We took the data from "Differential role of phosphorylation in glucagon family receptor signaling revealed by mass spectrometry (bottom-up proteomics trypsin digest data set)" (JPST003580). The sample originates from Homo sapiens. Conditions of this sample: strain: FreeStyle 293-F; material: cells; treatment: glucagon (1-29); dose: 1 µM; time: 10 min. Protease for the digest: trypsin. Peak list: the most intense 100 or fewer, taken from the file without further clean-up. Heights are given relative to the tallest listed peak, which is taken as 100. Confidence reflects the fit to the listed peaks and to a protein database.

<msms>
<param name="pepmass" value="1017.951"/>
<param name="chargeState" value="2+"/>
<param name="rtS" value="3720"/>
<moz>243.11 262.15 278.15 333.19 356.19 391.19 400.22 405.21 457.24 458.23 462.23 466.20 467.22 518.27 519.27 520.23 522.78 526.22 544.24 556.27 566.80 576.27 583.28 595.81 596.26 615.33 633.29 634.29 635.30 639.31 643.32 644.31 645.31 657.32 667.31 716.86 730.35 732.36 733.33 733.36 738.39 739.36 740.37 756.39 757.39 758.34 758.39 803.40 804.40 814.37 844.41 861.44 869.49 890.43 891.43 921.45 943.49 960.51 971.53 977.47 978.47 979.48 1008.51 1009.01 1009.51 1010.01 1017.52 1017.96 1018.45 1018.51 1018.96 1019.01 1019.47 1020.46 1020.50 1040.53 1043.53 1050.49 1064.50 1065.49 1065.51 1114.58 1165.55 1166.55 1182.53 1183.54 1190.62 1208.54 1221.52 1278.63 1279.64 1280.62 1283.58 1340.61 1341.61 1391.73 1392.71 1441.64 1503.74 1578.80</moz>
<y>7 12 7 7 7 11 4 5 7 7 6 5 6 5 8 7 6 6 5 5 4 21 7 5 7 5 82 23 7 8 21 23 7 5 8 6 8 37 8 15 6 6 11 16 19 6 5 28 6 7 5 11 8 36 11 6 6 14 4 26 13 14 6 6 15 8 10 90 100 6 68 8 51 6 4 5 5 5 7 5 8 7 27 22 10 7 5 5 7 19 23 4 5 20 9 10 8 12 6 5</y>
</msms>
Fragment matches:
278.15,a2
405.21,b3
467.22,y3
520.23,b4
596.26,y4
639.31,a5
667.31,b5
733.33,y5
758.34,y11(2+)
814.37,b6
1221.52,y9
Ranked matches: {"(cam)-TFVDFFSQC(cam)LHEEYR": 0.35, "other": 0.65}
Observed mass: 2033.887 Da